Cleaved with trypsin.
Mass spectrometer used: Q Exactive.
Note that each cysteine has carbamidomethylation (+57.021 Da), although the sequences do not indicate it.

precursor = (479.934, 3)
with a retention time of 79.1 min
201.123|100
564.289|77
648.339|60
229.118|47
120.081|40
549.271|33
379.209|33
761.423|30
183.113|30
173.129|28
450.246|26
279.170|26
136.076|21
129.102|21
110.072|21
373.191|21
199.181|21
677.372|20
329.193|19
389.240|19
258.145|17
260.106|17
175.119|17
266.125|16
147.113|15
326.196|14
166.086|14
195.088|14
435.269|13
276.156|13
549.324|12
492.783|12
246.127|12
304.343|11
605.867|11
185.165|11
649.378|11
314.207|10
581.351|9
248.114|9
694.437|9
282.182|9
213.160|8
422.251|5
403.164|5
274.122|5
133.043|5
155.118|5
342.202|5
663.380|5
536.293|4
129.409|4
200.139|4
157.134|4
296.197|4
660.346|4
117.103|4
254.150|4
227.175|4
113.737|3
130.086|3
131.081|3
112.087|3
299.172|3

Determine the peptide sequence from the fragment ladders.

The uncharged mass of the precursor at m/z 479.934 (3+) is 1436.780 Da.

y series (read from the C-terminus; start 19.018, water plus a proton):
y1 147.113: +128.095 = K
y2 276.156: +129.043 = E
y3 389.240: +113.084 = L/I
y4 549.271: +160.031 = C(+57.02)
y5 648.339: +99.068 = V
y6 761.423: +113.084 = L/I
Interval from the last y ion to the full peptide (MH+): 676.36 = an unassigned stretch

b series read N-terminus first; origin at a proton (1.007):
b2 195.088: +194.081 = a gap (could be G + H, in either order)
b3 266.125: +71.037 = A
b4 379.209: +113.084 = L/I
b5 450.246: +71.037 = A
b6 564.289: +114.043 = N
b7 677.372: +113.083 = L/I

Reading, N- to C-terminus: [gap 194.081]ALANLLVCLEK (unresolved stretches are given as masses). Each L may be isoleucine.

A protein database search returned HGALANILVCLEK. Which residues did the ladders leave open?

HG weighs 194.080, for the gap of 194.081.
The peptide's calculated mass is 1436.781 Da.

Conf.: 0.99
Explained peaks: 147.113 is y1; 276.156 is y2; 389.240 is y3; 549.271 is y4; 648.339 is y5; 761.423 is y6; 195.088 is b2; 266.125 is b3; 379.209 is b4; 450.246 is b5; 564.289 is b6; 677.372 is b7; 129.102 is y1-H2O; 130.086 is y1-NH3; 258.145 is y2-H2O; 248.114 is b3-H2O; 660.346 is b7-NH3; 422.251 is a5; 536.293 is a6; 649.378 is a7; 299.172 is internal LAN; 373.191 is internal LVC; 403.164 is internal CLE; 110.072 is imm. H; 133.043 is imm. C(cam)